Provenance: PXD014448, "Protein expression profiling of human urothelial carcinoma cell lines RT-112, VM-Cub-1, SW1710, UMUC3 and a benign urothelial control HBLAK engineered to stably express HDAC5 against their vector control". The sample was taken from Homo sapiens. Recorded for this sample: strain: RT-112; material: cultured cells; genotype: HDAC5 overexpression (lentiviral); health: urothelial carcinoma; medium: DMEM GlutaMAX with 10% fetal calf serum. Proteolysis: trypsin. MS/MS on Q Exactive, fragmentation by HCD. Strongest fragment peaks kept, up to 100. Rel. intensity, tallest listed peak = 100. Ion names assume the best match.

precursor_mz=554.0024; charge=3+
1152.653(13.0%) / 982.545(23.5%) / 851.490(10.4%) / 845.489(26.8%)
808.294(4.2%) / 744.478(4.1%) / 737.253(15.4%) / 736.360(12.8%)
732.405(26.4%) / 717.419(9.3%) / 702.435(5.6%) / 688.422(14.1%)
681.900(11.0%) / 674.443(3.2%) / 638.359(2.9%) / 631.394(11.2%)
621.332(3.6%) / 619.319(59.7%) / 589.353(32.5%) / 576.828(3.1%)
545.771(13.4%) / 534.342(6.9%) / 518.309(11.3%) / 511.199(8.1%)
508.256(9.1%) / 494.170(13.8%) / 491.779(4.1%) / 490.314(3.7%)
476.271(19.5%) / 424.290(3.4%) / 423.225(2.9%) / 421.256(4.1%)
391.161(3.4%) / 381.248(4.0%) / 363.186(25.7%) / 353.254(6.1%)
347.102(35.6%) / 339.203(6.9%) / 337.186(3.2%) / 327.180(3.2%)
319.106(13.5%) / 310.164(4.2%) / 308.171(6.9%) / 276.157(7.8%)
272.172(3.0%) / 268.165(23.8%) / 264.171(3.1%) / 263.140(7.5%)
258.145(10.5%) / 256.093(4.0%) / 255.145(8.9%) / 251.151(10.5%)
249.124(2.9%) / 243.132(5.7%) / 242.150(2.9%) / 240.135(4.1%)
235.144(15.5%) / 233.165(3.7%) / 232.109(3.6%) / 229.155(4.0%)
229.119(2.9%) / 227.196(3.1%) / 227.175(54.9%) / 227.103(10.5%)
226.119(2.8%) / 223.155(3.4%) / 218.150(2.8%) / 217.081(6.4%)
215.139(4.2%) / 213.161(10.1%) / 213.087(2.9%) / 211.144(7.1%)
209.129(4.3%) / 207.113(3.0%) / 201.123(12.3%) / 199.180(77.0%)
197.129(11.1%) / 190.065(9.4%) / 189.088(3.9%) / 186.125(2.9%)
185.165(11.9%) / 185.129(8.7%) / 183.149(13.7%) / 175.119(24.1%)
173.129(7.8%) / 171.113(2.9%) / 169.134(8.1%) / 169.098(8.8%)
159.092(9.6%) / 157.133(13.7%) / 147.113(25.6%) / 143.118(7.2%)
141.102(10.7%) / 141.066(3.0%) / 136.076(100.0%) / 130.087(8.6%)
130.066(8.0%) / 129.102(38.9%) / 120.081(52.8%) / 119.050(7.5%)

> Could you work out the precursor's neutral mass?
Neutral mass = 3 × (m/z − 1.00728) = 1658.985 Da.

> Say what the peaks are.
imm(Y) = 136.076; y1 = 175.119; a2 = 199.180; b2 = 227.175; y2-NH3 = 255.145; internal-PLG = 268.165; y2 = 272.172; internal-GLH = 308.171; y5²⁺ = 310.164; internal-APLG = 339.203; internal-PLGL = 381.248; internal-LGLH = 421.256; y8²⁺ = 491.779; internal-PLGLH = 518.309; y10²⁺ = 576.828; y5 = 619.319; internal-PLGLHL = 631.394; y12²⁺ = 681.900; y13²⁺ = 717.419; y6 = 732.405; y7 = 845.489; y8 = 982.545; y10 = 1152.653

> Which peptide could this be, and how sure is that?
LLAPLGLHLLPYSPR
Conf.: firm

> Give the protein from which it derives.
Battenin (CLN3, Q13286), residues 113 to 127.

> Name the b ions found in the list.
b2.

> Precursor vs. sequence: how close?
Theoretical m/z = 554.0030, thus error = -1.1 ppm.

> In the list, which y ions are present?
y1, y2, y5, y6, y7, y8, y10, y12 and y13.